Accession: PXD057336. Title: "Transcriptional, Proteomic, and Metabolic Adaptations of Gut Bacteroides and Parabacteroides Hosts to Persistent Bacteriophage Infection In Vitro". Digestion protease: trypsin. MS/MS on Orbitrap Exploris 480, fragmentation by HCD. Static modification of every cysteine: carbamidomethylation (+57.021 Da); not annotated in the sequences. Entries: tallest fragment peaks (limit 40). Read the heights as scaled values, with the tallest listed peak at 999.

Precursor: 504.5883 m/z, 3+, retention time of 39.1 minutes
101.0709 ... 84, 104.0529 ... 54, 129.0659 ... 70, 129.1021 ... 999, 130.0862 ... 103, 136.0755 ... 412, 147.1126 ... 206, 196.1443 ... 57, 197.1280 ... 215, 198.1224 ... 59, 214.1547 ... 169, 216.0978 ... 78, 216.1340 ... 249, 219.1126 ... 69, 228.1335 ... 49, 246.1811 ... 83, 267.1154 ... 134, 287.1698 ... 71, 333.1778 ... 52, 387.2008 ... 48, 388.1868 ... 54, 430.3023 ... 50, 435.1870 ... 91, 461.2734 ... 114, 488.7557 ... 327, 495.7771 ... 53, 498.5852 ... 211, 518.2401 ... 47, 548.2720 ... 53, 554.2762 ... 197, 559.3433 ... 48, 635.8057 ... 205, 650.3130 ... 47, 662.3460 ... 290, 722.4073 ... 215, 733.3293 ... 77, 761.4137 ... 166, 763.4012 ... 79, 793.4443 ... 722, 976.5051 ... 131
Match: QIYMSQVSNKGEK
Conf.: 99%
Could also be: none in contention
Modifications: none
Mass error: -1.3 ppm
Explained intensity: 63%
Bond coverage: 8 of 12
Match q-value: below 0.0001
Precursor neutral mass: 1510.743 Da
Order taken from the database: Q1-I2, S5-Q6, S8-N9, G11-E12
Ion assignments: a1 = 101.0709, imm. M = 104.0529, y1-H2O = 129.1021, y1-NH3 = 130.0862, imm. Y = 136.0755, y1 = 147.1126, a2 = 214.1547, SQ internal = 216.0978, QV internal = 228.1335, y3 = 333.1778, b3-H2O = 387.2008, b3-NH3 = 388.1868, y4 = 461.2734, y9++ = 488.7557, prec-H2O+++ = 498.5852, b4-H2O = 518.2401, y10++ = 554.2762, y11++ = 635.8057, y6 = 662.3460, b6-H2O = 733.3293, y7 = 761.4137, y9 = 976.5051
Probable second peptide in the scan: SKAYEAIVK/2 at m/z 504.79, with b2 = 216.1340, y2 = 246.1811, b3 = 287.1698, y4 = 430.3023, y5 = 559.3433, b6 = 650.3130, y6 = 722.4073, b7 = 763.4012, y7 = 793.4443